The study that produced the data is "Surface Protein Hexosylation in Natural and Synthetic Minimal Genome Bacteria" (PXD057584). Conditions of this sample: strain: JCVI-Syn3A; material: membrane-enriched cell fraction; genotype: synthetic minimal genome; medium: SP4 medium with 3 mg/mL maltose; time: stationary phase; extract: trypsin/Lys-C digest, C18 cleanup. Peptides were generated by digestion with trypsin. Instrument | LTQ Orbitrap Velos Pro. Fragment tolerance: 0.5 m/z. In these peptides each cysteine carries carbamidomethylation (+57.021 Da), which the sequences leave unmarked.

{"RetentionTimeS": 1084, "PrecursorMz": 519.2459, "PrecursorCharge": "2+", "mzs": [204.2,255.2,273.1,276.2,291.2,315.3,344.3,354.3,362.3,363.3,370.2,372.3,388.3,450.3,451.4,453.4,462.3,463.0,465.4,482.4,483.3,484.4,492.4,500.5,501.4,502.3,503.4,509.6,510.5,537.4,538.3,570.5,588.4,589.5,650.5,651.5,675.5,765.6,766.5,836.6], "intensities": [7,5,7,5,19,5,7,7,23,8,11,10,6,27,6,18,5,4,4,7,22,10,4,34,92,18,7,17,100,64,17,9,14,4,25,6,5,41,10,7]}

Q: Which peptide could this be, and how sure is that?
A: GGSADLSSSTR (prob. 99%)

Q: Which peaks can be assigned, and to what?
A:
- b4-H2O, 255.2
- b4, 273.1
- y2, 276.2
- y3, 363.3
- b5-H2O, 370.2
- b5, 388.3
- y4, 450.3
- y4 isotope, 451.4
- y9-H2O++, 453.4
- y9++, 462.3
- b6-H2O, 483.3
- b6-H2O isotope, 484.4
- b6, 501.4
- b6 isotope, 502.3
- precursor-H2O++, 510.5
- y5, 537.4
- y5 isotope, 538.3
- b7, 588.4
- b7 isotope, 589.5
- y6, 650.5
- y6 isotope, 651.5
- b8, 675.5
- y7, 765.6
- y7 isotope, 766.5
- y8, 836.6

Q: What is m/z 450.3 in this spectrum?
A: m/z 450.3: y4, the last 4 residues (SSTR), charge 1+.